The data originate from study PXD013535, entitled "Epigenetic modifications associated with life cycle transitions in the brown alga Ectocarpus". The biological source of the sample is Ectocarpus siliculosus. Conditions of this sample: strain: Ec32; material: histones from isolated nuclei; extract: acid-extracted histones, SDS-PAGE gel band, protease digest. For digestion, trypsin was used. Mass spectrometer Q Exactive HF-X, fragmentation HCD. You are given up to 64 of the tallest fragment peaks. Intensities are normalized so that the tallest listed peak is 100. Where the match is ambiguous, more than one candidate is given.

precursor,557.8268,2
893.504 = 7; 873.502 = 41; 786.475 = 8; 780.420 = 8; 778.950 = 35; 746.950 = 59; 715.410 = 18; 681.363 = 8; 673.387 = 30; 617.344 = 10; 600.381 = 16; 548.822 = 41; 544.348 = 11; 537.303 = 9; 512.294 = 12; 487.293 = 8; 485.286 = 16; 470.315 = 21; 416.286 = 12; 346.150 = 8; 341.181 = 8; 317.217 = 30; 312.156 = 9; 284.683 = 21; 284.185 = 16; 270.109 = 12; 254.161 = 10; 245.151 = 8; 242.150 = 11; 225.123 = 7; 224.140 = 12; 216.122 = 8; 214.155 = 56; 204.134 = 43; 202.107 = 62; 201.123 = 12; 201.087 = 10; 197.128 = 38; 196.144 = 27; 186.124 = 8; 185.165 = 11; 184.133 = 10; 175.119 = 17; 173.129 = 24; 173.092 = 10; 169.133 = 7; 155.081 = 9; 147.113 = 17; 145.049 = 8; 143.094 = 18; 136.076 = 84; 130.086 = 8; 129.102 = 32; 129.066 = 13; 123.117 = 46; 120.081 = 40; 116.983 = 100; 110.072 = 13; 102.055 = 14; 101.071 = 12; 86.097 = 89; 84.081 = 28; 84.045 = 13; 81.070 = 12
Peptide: QISLEQVLGK
Est. probability: 99%
Also possible: none
Mods: none
Explained intensity: 40%
Backbone bonds with an ion: 8 of 9
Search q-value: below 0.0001
From protein: Small ribosomal subunit protein uS5c (rps5, D1J736)
Position in protein: 158-167
Observed mass: 1113.639 Da
Explained peaks:
893.504 = 7 (b8-H2O); 873.502 = 41 (y8); 786.475 = 8 (y7); 780.420 = 8 (b7-H2O); 778.950 = 35 (?); 746.950 = 59 (?); 715.410 = 18 (?); 681.363 = 8 (?); 673.387 = 30 (y6); 617.344 = 10 (?); 600.381 = 16 (?); 548.822 = 41 (prec-H2O²⁺); 544.348 = 11 (y5); 537.303 = 9 (?); 512.294 = 12 (?); 487.293 = 8 (?); 485.286 = 16 (y9-NH3²⁺); 470.315 = 21 (?); 416.286 = 12 (y4); 346.150 = 8 (?); 341.181 = 8 (?); 317.217 = 30 (y3); 312.156 = 9 (b3-NH3); 284.683 = 21 (?); 284.185 = 16 (?); 270.109 = 12 (?); 254.161 = 10 (?); 245.151 = 8 (?); 242.150 = 11 (b2); 225.123 = 7 (b2-NH3); 224.140 = 12 (b2-H2O); 216.122 = 8 (?); 214.155 = 56 (a2); 204.134 = 43 (y2); 202.107 = 62 (?); 201.123 = 12 (?); 201.087 = 10 (?); 197.128 = 38 (?); 196.144 = 27 (?); 186.124 = 8 (y2-H2O); 185.165 = 11 (?); 184.133 = 10 (?); 175.119 = 17 (?); 173.129 = 24 (?); 173.092 = 10 (?); 169.133 = 7 (?); 155.081 = 9 (?); 147.113 = 17 (y1); 145.049 = 8 (?); 143.094 = 18 (?); 136.076 = 84 (?); 130.086 = 8 (y1-NH3); 129.102 = 32 (y1-H2O); 129.066 = 13 (?); 123.117 = 46 (?); 120.081 = 40 (?); 116.983 = 100 (?); 110.072 = 13 (?); 102.055 = 14 (imm(E)); 101.071 = 12 (a1); 86.097 = 89 (imm(L/I)); 84.081 = 28 (imm(K-NH3)); 84.045 = 13 (imm(E-H2O)); 81.070 = 12 (?)